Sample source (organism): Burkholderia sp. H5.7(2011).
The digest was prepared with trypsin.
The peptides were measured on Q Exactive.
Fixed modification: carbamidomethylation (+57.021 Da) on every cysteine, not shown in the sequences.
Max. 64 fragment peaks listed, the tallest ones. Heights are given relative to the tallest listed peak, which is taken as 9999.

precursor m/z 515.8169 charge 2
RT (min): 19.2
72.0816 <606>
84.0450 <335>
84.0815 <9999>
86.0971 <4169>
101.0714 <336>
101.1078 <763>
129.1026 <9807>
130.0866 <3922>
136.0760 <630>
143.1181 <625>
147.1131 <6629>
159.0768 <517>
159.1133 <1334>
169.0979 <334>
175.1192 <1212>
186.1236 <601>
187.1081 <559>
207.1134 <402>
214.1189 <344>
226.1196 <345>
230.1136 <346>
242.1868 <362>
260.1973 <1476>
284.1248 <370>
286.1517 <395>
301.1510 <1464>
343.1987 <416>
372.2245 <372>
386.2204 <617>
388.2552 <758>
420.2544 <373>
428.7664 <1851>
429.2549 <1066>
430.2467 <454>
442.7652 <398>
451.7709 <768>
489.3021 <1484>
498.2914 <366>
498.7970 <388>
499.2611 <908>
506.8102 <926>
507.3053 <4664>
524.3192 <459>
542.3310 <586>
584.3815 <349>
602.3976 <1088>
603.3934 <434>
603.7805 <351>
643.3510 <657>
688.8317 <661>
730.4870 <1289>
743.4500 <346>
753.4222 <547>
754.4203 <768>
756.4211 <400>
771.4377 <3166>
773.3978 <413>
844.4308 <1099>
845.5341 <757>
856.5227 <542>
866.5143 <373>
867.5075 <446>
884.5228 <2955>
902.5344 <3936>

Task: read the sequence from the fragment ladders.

Neutral mass 1029.619 Da (precursor m/z 515.8169, 2+).

y series, C-terminal residue first, counted from water plus a proton (19.018):
y1 147.1131: +128.0953 = K
y2 260.1973: +113.0842 = L/I
y 388.2552: +128.0579 = a gap that fits Q, or A + G (order open)
y 489.3021: +101.0469 = T
y 730.4870: +241.1849 = a gap that fits K + L/I (order open)
y 902.5344: +172.0474 = a gap that fits D + G (order open)
From the final y ion to the full peptide (MH+): 128.09 = K

b ions in order from the N-terminus, measured from a proton (1.007):
b2 186.1236: +185.1163 = a gap that fits G + K (order open)
b3 301.1510: +115.0274 = D
b5 542.3310: +241.1800 = a gap that fits K + L/I (order open)
b 771.4377: +229.1067 = a gap that fits Q + T (order open)
b 884.5228: +113.0851 = L/I
Interval from the last b ion to the full peptide (MH+ less H2O): 128.09 = K

b 186.1236 plus y 902.5344 differs from the neutral mass plus two protons by 57.02 = G

Result: KGD[241.1800 Da]T[128.0579 Da]LK, incomplete where a mass is shown. Mass does not tell L from I, so L stands for either.

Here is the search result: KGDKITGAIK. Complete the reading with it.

241.1800 = KI (calculated 241.179)
128.0579 = GA (calculated 128.059)
Peptide mass: 1029.618 Da (calculated).

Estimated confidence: 99%
Fragment matches: 84.0815 (immonium K-NH3); 129.1026 (y1-H2O); 147.1131 (y1); 507.3053 (precursor-NH3++); 86.0971 (immonium L/I); 902.5344 (y9); 130.0866 (y1-NH3); 771.4377 (b8); 884.5228 (b9); 489.3021 (y5); 260.1973 (y2); 301.1510 (b3); 730.4870 (y7); 506.8102 (precursor-H2O++); 451.7709 (y9++); 754.4203 (b8-NH3); 101.1078 (a1); 388.2552 (y4); 386.2204 (b8++); 186.1236 (b2); 542.3310 (b5); 753.4222 (b8-H2O); 856.5227 (a9); 159.0768 (int(TG)); 524.3192 (b5-H2O); 343.1987 (int(ITGA)); 442.7652 (b9++); 866.5143 (b9-H2O); 284.1248 (b3-NH3); 242.1868 (y2-H2O); 584.3815 (y6-H2O); 230.1136 (int(TGA)); 169.0979 (b2-NH3)